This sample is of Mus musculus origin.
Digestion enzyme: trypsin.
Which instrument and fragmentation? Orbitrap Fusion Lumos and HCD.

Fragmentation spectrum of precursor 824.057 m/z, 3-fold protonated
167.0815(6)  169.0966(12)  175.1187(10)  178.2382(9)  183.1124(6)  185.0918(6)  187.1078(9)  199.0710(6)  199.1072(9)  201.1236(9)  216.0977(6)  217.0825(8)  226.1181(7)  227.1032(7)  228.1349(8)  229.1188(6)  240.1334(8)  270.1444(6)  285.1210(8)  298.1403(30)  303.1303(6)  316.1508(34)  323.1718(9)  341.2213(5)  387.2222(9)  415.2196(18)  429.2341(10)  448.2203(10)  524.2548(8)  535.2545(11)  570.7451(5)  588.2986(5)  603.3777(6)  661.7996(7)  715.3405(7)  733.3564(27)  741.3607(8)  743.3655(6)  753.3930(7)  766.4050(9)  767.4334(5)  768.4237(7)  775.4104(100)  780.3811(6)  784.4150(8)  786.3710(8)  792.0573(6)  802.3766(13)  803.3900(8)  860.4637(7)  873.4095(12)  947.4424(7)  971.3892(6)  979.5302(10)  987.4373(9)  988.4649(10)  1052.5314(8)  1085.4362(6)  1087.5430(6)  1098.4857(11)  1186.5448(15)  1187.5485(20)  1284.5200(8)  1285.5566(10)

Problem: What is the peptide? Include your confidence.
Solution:
* VSEVIGTVSNTVAQNAS(ph)PTSWDK (0.99)

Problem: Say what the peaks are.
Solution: b2-H2O+ (169.0966), b2+ (187.1078), y3-NH3++ (216.0977), internal SNT-H2O (285.1210), b3-H2O+ (298.1403), internal SNT (303.1303), b3+ (316.1508), a4+ (387.2222), b4+ (415.2196), internal SEVI (429.2341), y3+ (448.2203), y4+ (535.2545), y6-H2O+ (715.3405), y6+ (733.3564), b8-H2O+ (767.4334), y7-H3PO4+ (802.3766), y8-H3PO4+ (873.4095), y8+ (971.3892), y9+ (1085.4362), y11-H3PO4+ (1186.5448), y11-H3PO4+ 13C (1187.5485), y11+ (1284.5200)